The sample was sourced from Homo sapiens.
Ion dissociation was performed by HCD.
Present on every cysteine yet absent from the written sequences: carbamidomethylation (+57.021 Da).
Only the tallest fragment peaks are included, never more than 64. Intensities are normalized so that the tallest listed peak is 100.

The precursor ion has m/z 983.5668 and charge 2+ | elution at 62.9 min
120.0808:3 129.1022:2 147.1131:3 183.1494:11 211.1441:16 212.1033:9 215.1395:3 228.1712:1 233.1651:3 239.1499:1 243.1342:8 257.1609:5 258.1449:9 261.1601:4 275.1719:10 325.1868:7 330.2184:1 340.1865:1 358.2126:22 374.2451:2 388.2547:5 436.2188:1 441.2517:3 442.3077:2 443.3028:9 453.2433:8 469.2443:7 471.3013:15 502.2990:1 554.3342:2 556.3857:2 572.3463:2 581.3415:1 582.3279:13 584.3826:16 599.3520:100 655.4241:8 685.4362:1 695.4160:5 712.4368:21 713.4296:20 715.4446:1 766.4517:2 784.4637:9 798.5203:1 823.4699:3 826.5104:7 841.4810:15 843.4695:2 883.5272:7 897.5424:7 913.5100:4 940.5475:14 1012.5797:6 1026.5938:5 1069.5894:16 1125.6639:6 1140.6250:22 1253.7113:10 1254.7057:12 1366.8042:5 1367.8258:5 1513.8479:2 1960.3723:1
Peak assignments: {"120.0808": "F immonium", "129.1022": "y1-H2O+", "147.1131": "y1+", "183.1494": "PL-CO internal", "211.1441": "PL internal", "212.1033": "PN internal", "215.1395": "a2+", "233.1651": "LF-CO internal", "243.1342": "b2+", "257.1609": "y2-H2O+", "258.1449": "y2-NH3+", "261.1601": "LF internal", "275.1719": "y2+", "325.1868": "IPN internal", "340.1865": "b3+", "358.2126": "PLF internal", "374.2451": "LFL internal", "388.2547": "y3+", "453.2433": "PNIQ internal", "502.2990": "y4+", "582.3279": "b5-H2O+", "584.3826": "PLFLL internal", "599.3520": "y5+", "695.4160": "b6-H2O+", "712.4368": "y6+", "713.4296": "b6+", "823.4699": "y7-H2O+", "826.5104": "b7+", "841.4810": "y7+", "897.5424": "b8+", "940.5475": "y8+", "1026.5938": "b9+", "1069.5894": "y9+", "1125.6639": "b10+", "1140.6250": "y10+", "1253.7113": "y11+", "1254.7057": "b11+", "1366.8042": "y12+", "1513.8479": "y13+"}
Peptide call: IEPLFLLAEVEIPNIQK
ID confidence: almost certain
Mods: none
Elemental formula: C93H152N20O26
Theoretical neutral mass: 1965.1187 Da
Share of listed intensity explained: 82%
Protein: Rho GTPase-activating protein 44 (ARHGAP44, Q17R89)
Position in protein: 121-137
Taxon: Homo sapiens